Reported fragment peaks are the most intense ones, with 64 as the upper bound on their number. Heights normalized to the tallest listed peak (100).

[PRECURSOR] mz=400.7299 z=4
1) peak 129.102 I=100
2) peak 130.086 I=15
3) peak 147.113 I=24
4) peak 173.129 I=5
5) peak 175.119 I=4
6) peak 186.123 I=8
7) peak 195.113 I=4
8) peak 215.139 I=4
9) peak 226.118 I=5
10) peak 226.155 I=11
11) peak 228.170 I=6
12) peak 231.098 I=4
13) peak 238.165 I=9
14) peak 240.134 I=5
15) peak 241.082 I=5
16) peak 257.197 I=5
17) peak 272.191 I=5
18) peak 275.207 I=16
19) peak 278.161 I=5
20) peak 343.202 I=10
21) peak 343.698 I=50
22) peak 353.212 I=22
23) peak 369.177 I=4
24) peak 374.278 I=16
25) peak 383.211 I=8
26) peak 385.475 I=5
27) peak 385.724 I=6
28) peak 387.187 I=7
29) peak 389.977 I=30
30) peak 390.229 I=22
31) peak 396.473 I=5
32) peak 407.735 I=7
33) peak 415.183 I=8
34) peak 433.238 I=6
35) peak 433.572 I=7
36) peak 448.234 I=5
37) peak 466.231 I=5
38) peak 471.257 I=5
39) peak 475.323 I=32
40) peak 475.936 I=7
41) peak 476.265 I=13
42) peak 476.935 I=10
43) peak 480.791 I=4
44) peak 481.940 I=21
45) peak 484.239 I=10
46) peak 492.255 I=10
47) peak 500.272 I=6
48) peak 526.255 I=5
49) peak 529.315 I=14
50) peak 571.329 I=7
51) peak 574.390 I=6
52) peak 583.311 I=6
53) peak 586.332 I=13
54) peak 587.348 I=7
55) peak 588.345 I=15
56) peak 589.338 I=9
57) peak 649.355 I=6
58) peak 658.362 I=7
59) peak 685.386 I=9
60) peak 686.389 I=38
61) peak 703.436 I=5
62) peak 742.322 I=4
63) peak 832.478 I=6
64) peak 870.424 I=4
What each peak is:
ion	m/z
a1	129.102
y1-NH3	130.086
y1	147.113
int PK	226.155
int VK	228.170
y4^2	238.165
a2	257.197
y2	275.207
y7^3	278.161
y9^3	353.212
int KEE-H2O	369.177
y3	374.278
int KEE	387.187
prec-NH3^4	396.473
y7-H2O^2	407.735
y4	475.323
y8^2	480.791
y12^3	481.940
int KEEP	484.239
b4-NH3	526.255
y9^2	529.315
y5	574.390
int PKEEV	583.311
y11-H2O^2	649.355
y11^2	658.362
y6	703.436
y7	832.478
Candidates, best first:
1. (+43.01)-IKEEPKEEVTVKK: almost certain
Chemical formula: C70H122N18O24; Error: +1.6 ppm; Matched intensity: 50%; Taxon: Homo sapiens; Residues the ladder does not order: none

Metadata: The sample comes from Homo sapiens. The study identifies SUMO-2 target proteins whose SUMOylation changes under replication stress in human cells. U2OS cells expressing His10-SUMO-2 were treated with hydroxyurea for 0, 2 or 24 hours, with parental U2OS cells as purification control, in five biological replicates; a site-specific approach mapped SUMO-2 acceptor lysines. Conditions of this sample: strain: U2OS; treatment: hydroxyurea; time: 24 h; extract: His10-SUMO-2 conjugate purification (denaturing). Enzyme used for proteolysis: trypsin. Fragmentation by HCD.